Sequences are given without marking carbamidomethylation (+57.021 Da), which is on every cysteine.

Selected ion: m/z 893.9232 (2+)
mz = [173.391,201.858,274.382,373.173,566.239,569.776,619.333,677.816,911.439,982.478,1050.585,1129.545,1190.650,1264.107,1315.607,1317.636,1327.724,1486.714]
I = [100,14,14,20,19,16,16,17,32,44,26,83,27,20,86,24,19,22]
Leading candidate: VDSGIDAFAYETLEEK 90%
Chemical formula: C79H119N17O30
Bonds covered: 5 of 15
Protein: Alanine dehydrogenase 1 (ald, A0A0D8FYF4)
Position in protein: 109-124
Observed mass: 1785.832 Da
Peptide ends: one end was not made by the enzyme
Stretches of unproven order: V1-I5, D6-A7, Y10-E11, T12-K16
Marked peaks: y11 1315.61, y9 1129.55, y8 982.48, y7 911.44, internal-DSGI 373.17, y5 619.33

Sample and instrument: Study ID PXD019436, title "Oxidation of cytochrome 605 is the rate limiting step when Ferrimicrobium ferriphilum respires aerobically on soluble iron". Source species: Ferrimicrobium acidiphilum DSM 19497. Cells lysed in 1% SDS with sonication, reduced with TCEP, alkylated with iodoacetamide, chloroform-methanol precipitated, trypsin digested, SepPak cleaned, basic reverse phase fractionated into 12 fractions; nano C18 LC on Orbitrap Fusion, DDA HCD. Recorded for this sample: run type: fraction series; strain: DSM 19497; material: cells; fraction: basic reverse phase fraction 06. Protease for the digest: trypsin. Which instrument and fragmentation? Orbitrap Fusion and HCD.